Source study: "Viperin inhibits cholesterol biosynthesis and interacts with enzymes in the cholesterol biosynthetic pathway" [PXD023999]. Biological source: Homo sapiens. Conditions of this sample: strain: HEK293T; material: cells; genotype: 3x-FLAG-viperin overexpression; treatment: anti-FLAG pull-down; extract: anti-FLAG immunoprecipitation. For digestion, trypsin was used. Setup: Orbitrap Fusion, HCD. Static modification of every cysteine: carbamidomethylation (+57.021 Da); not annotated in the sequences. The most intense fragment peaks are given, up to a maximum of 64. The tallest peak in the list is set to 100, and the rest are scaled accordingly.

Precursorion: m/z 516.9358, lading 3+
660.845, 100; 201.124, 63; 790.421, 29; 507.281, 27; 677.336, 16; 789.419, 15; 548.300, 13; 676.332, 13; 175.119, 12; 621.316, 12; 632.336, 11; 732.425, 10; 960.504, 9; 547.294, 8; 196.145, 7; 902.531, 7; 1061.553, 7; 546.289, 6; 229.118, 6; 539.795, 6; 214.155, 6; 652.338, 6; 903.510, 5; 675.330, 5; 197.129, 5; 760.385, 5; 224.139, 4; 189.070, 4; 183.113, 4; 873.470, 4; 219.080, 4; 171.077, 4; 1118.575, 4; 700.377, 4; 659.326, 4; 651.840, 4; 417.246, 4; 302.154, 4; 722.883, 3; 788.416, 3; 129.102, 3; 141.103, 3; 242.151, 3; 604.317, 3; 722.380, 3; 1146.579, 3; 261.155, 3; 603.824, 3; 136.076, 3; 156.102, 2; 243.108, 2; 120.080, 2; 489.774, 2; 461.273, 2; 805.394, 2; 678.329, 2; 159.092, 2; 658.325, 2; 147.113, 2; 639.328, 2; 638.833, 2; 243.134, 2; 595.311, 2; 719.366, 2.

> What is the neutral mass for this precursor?
Mass (neutral) 1547.786 Da, computed as (m/z − 1.00728) × 3.

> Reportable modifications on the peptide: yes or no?
No, none to report.

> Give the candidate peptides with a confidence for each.
DLGGQTSIRPYWR
Reliability: 0.99

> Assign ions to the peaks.
  136.076 imm Y
  159.092 imm W
  175.119 y1
  201.124 a2
  229.118 b2
  243.108 int GGQ
  539.795 y8++
  595.311 y9-NH3++
  603.824 y9++
  621.316 y4
  632.336 y10++
  651.840 y11-H2O++
  652.338 y11-NH3++
  660.845 y11++
  760.385 y5-NH3
  873.470 y6-NH3
  960.504 y7-NH3
  1061.553 y8-NH3

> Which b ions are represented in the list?
b2.